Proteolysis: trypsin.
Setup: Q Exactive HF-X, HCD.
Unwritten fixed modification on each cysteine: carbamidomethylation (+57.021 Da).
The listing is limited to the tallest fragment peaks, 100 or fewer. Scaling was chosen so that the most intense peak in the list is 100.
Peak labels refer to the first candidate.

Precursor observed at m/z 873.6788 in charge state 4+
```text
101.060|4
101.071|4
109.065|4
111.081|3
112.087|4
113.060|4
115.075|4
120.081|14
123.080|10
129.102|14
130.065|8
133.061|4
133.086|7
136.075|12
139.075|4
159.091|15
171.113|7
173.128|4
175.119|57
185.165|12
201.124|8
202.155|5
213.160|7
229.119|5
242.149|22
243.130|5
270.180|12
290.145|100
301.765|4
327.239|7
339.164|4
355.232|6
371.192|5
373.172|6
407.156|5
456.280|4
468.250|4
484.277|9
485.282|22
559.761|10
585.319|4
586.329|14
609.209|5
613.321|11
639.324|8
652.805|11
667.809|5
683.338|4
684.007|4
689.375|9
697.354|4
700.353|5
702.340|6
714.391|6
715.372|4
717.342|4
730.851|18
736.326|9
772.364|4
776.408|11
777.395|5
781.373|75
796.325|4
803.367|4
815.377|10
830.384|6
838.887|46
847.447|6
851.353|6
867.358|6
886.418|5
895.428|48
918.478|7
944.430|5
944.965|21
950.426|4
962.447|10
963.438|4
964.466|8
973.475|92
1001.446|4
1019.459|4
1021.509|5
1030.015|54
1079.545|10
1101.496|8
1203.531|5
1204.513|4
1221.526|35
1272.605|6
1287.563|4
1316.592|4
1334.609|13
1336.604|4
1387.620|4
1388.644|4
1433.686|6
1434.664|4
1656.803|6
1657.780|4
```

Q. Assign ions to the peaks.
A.
175.12  y1
290.15  y2
736.33  y6
559.76  y9++
652.81  y10++
702.34  y11++
730.85  y12++
781.37  y13++
838.89  y14++
895.43  y15++
944.97  y16++
973.48  y17++
1030.02  y18++
1079.55  y19++
242.15  b3
355.23  b4
484.28  b5
613.32  b6
700.35  b7
815.38  b8
962.45  b9
1019.46  b10
1221.53  b12
1334.61  b13
1433.69  b14
1101.50  y9-NH3
1287.56  y10-NH3
772.36  y13-H2O++
886.42  y15-H2O++
964.47  y17-H2O++
1021.51  y18-NH3++
944.43  b9-H2O
1001.45  b10-H2O
1316.59  b13-H2O
101.07  a2
327.24  a4
456.28  a5
171.11  int(GL)
185.17  int(LV-CO)
201.12  int(DL-CO)
213.16  int(LV)
229.12  int(DL)
270.18  int(VIG)
373.17  int(GSDL)
407.16  int(SDFG)
112.09  R-NH3 immonium
120.08  F immonium
159.09  W immonium

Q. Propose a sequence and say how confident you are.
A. AGLLEESDFGSDLVIGVIDTGVWPERPSFDDR (almost certain)

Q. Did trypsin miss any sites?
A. No, none.